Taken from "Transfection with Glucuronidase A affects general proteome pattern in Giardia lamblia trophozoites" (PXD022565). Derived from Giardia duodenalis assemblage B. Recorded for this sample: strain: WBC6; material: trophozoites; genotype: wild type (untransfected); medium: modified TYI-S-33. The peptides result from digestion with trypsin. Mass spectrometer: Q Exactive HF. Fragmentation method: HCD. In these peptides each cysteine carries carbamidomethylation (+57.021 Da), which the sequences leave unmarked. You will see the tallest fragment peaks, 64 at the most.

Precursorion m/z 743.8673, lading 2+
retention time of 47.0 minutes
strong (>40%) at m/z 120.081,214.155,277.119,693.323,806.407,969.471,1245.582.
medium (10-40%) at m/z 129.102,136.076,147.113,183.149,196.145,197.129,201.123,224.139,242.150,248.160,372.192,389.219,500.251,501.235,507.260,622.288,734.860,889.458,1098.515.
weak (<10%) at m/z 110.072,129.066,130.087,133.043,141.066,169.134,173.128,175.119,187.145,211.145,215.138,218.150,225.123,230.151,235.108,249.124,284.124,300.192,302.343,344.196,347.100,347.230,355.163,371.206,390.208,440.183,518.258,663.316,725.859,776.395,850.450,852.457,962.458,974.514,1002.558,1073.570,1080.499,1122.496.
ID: QLFEYLADCVTK (confidence 99%)
Modified residues: only the fixed ones | Formula: C67H103N15O21S | Calculated monoisotopic mass: 1485.7174 Da | Precursor mass error: +1.8 ppm | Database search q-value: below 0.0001 | Precursor neutral mass: 1485.720 Da | Stretches of unproven order: Q1-L2
Interpreted peaks:
120.081 → imm F
214.155 → a2
969.471 → y8
1245.582 → y10
693.323 → y6
806.407 → y7
277.119 → int FE
129.102 → y1-H2O
242.150 → b2
734.860 → precursor-H2O++
1098.515 → y9
224.139 → b2-H2O
507.260 → y4
372.192 → b3-NH3
248.160 → y2
622.288 → y5
501.235 → b4-NH3
136.076 → imm Y
147.113 → y1
389.219 → b3
201.123 → int VT
500.251 → b4-H2O
130.087 → y1-NH3
440.183 → int FEY
371.206 → b3-H2O
225.123 → b2-NH3
1080.499 → y9-H2O
249.124 → int FE-CO
347.230 → y3
173.128 → int VT-CO
962.458 → b8-H2O
133.043 → imm C(cam)
663.316 → b5-H2O
776.395 → b6-H2O
1122.496 → b9-H2O
230.151 → y2-H2O
347.100 → int ADC
518.258 → b4